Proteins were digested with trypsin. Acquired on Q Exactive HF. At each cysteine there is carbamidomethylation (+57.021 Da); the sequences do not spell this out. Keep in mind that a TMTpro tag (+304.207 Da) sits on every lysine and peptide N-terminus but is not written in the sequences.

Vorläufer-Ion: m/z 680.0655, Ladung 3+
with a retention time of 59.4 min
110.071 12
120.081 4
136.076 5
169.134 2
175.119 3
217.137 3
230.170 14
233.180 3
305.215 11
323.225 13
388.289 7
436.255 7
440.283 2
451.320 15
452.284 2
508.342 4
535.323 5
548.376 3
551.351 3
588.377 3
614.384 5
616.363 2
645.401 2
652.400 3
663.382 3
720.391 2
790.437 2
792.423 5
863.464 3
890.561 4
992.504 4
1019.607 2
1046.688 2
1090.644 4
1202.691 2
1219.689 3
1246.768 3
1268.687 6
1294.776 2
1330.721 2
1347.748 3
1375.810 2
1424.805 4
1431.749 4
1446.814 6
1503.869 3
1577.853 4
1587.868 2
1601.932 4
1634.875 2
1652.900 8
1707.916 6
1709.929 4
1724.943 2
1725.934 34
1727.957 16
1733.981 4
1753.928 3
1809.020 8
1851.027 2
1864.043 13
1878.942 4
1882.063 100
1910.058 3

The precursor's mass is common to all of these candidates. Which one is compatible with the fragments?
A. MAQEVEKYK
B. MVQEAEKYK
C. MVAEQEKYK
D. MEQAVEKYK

Selected: B, MVQEAEKYK. In terms of matched b and y ions, the counts are 9 for A, 14 for B, 12 for C and 9 for D.

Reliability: almost certain, 99%
Ion assignments: 451.320 -> y1, 305.215 -> cleaved tag, 436.255 -> b1, 136.076 -> immonium Y, 614.384 -> y2, 792.423 -> b4, 535.323 -> b2, 992.504 -> b6, 1424.805 -> b7, 1246.768 -> y5, 663.382 -> b3, 863.464 -> b5, 1503.869 -> y7, 1046.688 -> y3, 1587.868 -> b8, 1375.810 -> y6